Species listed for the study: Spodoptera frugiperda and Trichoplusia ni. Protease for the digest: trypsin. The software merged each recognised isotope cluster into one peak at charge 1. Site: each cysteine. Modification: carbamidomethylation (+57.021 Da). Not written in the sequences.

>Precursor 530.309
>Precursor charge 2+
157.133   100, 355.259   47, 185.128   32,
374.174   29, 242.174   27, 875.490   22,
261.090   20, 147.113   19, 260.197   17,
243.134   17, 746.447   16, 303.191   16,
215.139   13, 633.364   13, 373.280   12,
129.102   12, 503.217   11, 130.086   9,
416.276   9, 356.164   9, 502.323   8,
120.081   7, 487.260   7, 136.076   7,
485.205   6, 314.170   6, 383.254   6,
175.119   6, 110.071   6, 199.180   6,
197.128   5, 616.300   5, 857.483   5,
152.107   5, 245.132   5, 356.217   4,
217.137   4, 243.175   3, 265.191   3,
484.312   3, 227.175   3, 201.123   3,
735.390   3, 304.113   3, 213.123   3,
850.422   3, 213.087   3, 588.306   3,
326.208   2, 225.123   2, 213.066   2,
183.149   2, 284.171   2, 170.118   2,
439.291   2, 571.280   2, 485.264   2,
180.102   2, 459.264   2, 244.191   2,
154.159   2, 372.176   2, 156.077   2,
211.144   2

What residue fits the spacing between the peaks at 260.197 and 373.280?
The gap equals 113.083 and corresponds to leucine or isoleucine (L/I), which has a residue mass of 113.084.

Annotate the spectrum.
147.11 → y1
260.20 → y2
373.28 → y3
502.32 → y4
633.36 → y5
746.45 → y6
875.49 → y7
185.13 → b2
314.17 → b3
129.10 → y1-H2O
130.09 → y1-NH3
484.31 → y4-H2O
857.48 → y7-H2O
157.13 → a2
199.18 → LL-CO internal
215.14 → LE-CO internal
217.14 → LM-CO internal
225.12 → LE-H2O internal
227.18 → LL internal
243.13 → LE internal
245.13 → LM internal
261.09 → ME internal
356.16 → ELM-H2O internal
356.22 → LEL internal
374.17 → ELM internal
487.26 → LELM internal
503.22 → ELME internal

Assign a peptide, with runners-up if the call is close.
ALELMELLK
How sure: 0.99